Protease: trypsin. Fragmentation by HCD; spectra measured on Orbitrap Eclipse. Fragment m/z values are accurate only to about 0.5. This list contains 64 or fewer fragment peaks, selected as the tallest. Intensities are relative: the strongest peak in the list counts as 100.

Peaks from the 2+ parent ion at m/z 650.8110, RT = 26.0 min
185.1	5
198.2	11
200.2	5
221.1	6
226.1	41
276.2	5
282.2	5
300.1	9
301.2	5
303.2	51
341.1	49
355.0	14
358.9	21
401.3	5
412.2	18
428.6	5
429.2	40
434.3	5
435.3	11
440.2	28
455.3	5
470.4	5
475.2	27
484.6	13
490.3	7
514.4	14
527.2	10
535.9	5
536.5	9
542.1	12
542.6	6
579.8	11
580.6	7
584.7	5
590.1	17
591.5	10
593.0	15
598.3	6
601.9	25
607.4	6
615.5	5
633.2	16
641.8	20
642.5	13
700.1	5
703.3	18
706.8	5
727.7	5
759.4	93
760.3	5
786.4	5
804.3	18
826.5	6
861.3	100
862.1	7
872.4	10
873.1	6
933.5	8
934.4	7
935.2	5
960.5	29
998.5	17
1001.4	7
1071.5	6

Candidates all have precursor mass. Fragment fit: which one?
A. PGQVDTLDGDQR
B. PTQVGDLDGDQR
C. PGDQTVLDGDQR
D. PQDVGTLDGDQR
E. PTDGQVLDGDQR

D (PQDVGTLDGDQR).

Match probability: 0.99
Annotated peaks: 861.3: y(8), 303.2: y(2), 341.1: b(3), 226.1: b(2), 960.5: y(9), 440.2: b(4), 475.2: y(4), 641.8: precursor-H2O^2, 804.3: y(7), 412.2: a(4), 703.3: y(6), 590.1: y(5), 998.5: b(10), 198.2: a(2), 598.3: b(6), 826.5: b(8), 786.4: y(7)-H2O